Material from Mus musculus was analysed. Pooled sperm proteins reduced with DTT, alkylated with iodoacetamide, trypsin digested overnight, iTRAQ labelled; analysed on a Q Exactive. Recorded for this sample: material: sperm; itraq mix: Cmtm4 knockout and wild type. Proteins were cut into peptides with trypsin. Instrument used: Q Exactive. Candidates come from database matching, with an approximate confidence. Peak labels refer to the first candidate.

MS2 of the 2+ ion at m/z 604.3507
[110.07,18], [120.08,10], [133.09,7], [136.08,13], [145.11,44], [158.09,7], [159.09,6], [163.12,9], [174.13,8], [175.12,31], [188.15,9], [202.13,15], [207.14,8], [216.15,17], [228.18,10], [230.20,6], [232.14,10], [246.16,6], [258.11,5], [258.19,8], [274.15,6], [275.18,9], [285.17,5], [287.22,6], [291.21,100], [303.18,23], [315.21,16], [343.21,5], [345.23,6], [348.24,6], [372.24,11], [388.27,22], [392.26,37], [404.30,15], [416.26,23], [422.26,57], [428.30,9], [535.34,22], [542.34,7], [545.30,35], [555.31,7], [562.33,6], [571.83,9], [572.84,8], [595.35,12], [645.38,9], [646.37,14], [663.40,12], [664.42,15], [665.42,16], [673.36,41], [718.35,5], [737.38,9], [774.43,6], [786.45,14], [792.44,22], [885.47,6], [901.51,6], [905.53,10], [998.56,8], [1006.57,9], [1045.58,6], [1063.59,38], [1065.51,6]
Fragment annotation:
ion	m/z
y1+	291.21
y2+	422.26
y3+	535.34
y4+	663.40
y5+	792.44
y6+	905.53
y7+	1006.57
b1+	202.13
b2+	303.18
b3+	416.26
b4+	545.30
b5+	673.36
b6+	786.45
y4-NH3+	646.37
y5-H2O+	774.43
b2-H2O+	285.17
a1+	174.13
a2+	275.18
a3+	388.27
prec-H2O++	595.35
internal EQ	258.11
cleaved tag	145.11
Putative peptide: [iTRAQ4plex]-GTLEQIMK[iTRAQ4plex]
Assignment confidence: 99%
Formula: C47[13C]6H94N12[15N]2O15S
Theoretical neutral mass: 1206.6886 Da
Share of listed intensity explained: 53%
Bonds covered: 7 of 7
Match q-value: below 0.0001
Observed mass: 1206.687 Da